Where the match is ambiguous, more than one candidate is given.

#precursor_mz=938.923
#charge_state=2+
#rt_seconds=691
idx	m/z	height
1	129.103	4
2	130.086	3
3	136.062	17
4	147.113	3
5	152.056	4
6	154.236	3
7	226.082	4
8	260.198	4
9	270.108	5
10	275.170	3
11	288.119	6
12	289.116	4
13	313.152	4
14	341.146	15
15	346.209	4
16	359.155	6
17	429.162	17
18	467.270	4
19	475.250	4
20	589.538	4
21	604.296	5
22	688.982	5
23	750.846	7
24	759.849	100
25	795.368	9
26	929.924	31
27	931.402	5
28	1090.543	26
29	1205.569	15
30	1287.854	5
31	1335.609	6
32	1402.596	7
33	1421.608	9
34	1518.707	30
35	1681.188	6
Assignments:
y14^2	759.849
parent-H2O^2	929.924
y14	1518.707
y10	1090.543
int. PSEN(deam)	429.162
b4-H2O	341.146
y11	1205.569
y15^2	795.368
y14-H2O^2	750.846
b14	1402.596
b3	288.119
b4	359.155
b3-H2O	270.108
y5	604.296
y4	475.250
y1-H2O	129.103
y3	346.209
y2	275.170
y1	147.113
y1-NH3	130.086
Likeliest peptide: EGTAPSEN(deam)GETKAEEAQK (0.99)
Chemical formula: C75H121N21O35 | Monoisotopic mass: 1875.8334 Da | Bonds covered: 9 of 17 | Organism: Homo sapiens | Neutral mass: 1875.831 Da

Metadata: Material from Homo sapiens was analysed. Experimental condition: run type: fraction series; strain: MHCC97H; material: cells; health: hepatocellular carcinoma; method: Q Exactive, data-dependent LC-MS/MS; fraction: fraction 2. Fragmentation: HCD.